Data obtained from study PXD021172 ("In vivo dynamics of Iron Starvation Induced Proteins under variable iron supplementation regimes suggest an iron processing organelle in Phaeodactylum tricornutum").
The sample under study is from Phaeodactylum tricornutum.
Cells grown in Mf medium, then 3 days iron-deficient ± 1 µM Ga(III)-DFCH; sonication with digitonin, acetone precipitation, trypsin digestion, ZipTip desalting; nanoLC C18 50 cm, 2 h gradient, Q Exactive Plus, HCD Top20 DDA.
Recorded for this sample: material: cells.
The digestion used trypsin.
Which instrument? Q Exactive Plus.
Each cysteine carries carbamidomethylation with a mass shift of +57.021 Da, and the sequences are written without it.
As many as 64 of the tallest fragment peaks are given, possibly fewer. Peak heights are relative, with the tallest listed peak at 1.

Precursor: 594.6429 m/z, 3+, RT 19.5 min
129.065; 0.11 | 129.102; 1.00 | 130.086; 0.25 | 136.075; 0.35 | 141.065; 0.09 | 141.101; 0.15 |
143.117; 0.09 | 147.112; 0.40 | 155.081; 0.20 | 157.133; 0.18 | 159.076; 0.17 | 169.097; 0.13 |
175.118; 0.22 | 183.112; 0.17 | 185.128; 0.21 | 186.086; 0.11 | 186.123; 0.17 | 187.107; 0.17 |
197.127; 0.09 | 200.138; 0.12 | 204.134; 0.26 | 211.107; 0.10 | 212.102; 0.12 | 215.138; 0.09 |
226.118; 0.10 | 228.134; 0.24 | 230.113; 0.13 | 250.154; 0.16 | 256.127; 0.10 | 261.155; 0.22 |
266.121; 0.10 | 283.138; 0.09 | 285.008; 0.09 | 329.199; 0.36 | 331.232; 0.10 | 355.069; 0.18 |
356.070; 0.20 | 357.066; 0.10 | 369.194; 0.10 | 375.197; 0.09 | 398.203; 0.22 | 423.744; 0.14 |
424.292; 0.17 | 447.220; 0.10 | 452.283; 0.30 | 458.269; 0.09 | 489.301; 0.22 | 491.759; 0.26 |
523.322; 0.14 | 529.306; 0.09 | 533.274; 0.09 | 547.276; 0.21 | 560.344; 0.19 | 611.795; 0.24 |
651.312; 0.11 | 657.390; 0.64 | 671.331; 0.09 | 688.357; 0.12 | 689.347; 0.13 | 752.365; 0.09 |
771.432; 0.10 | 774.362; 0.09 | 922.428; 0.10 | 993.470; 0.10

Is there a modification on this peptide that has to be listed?
Nope.

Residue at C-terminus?
K, that is, lysine.

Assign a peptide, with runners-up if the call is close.
1. LNASHQTTSANPASAALK, probability 0.99

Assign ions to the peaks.
y1-H2O (129.102), y7 (657.390), y1 (147.112), y7²⁺ (329.199), y1-NH3 (130.086), b12²⁺ (611.795), b2 (228.134), y5 (489.301), internal-PASAA (398.203), y6 (560.344), internal-ASA (230.113), internal-ASA-H2O (212.102), a2 (200.138), b6 (651.312), b9-H2O (922.428), b2-NH3 (211.107), y8 (771.432), internal-PAS (256.127), y3 (331.232), b10-H2O (993.470), b7 (752.365), internal-ANP (283.138)

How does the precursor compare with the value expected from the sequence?
Calculation gives m/z 594.6429, hence an error of +0.1 ppm.

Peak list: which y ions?
y1, y3, y5, y6, y7 and y8.

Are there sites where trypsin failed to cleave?
It has none.

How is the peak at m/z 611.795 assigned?
For m/z 611.795, the assignment is b12²⁺: the first 12 residues (LNASHQTTSANP), charge 2+.